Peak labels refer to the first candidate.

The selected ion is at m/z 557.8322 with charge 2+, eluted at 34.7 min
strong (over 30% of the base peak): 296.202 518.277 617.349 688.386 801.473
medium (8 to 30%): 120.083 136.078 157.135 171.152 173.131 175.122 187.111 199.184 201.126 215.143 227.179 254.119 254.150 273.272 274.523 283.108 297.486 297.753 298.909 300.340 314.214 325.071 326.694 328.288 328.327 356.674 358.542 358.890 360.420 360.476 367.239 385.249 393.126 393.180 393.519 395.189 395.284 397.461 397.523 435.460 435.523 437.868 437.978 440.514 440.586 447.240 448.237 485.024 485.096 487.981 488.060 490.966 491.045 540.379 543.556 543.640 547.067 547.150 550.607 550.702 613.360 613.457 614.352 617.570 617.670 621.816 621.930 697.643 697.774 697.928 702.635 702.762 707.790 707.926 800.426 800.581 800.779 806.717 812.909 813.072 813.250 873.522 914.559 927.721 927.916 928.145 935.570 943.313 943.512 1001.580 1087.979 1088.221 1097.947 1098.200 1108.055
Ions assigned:
175.122	y1
447.240	y4
518.277	y5
617.349	y6
688.386	y7
801.473	y8
914.559	y9
1001.580	y10
201.126	b2
314.214	b3
296.202	b3-18
173.131	a2
385.249	internal SIIA
Best hit: LSIIAVATGNR
Assignment confidence: 0.99
Alternative assignments: none in contention
Modified residues: none; Elemental formula: C48H87N15O15; Calculated mass: 1113.6506 Da; Error: -0.7 ppm; Source protein: Ribosome biogenesis protein BOP1 homolog (CG5033, Q7K0Y1); Position in protein: 502-512; Residues the ladder does not order: T8-N10

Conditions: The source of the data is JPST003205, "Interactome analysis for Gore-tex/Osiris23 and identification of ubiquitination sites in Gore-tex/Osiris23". The sample was taken from Drosophila melanogaster. Conditions of this sample: strain: Schneider 2 (S2) cells; material: cultured cells; medium: Sf-900II serum-free medium. The peptides result from digestion with trypsin.